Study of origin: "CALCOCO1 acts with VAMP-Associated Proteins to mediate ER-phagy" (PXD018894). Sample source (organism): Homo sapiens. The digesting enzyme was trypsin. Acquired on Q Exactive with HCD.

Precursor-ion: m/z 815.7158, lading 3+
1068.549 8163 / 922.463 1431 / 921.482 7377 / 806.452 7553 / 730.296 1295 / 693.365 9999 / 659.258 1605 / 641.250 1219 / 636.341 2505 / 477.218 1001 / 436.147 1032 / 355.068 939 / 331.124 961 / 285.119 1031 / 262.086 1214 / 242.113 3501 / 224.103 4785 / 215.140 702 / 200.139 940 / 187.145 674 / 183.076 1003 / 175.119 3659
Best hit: (ac)-AQSSQDAVSSM(ox)NLFDLGGQYLR 35%; alternatively something unlisted 65%
Ions assigned: y(1)+ = 175.119, b(2)-H2O+ = 224.103, b(2)+ = 242.113, internal M(ox)N = 262.086, internal SQD = 331.124, internal SSM(ox)N = 436.147, y(5)+ = 636.341, b(6)-H2O+ = 641.250, b(6)+ = 659.258, y(6)+ = 693.365, b(7)+ = 730.296, y(7)+ = 806.452, y(8)+ = 921.482, y(9)+ = 1068.549